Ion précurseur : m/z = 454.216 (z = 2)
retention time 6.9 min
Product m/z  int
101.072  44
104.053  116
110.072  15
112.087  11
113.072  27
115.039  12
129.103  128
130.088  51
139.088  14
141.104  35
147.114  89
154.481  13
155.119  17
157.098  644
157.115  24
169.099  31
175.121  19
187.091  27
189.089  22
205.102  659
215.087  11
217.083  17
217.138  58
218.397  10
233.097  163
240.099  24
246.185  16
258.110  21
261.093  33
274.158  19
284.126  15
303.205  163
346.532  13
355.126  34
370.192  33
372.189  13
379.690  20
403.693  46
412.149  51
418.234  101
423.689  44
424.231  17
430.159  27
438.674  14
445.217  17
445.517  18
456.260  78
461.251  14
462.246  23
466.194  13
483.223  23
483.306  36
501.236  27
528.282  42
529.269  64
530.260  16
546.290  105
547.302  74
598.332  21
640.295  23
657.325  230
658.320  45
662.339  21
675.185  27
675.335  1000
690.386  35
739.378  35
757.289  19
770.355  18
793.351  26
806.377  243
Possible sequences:
1) TMEQDGVK	99%
Modified residues: none; Chemical formula: C36H62N10O15S; Matched intensity: 77%; Backbone bonds with an ion: 7 of 7; Protein: Uncharacterized protein (C3Y92_12015, A0A4P6HL55); Order not shown by the fragments: none
Peak assignments: {"imm. Q": 101.072, "imm. M": 104.053, "y1-18": 129.103, "y1-17": 130.088, "y1": 147.114, "internal-GV": 157.098, "a2": 205.102, "b2-18": 215.087, "b2": 233.097, "internal-EQ-18": 240.099, "y2": 246.185, "internal-EQ": 258.110, "internal-ME": 261.093, "y3": 303.205, "y7^2+": 403.693, "y4": 418.234, "internal-EQDG": 430.159, "y5-18": 528.282, "y5-17": 529.269, "y5": 546.290, "y6-18": 657.325, "y6": 675.335, "y7": 806.377}

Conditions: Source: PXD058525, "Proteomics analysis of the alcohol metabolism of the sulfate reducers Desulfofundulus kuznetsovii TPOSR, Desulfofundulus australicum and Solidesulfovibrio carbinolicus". Recorded for this sample: material: cells; genotype: wild type; treatment: electron donor: ethanol; dose: 20 mM; medium: sulfate basal medium with cobalt and vitamin B12; time: mid-exponential phase. Enzyme: trypsin. Instrument = Orbitrap Exploris 480; fragmentation = HCD.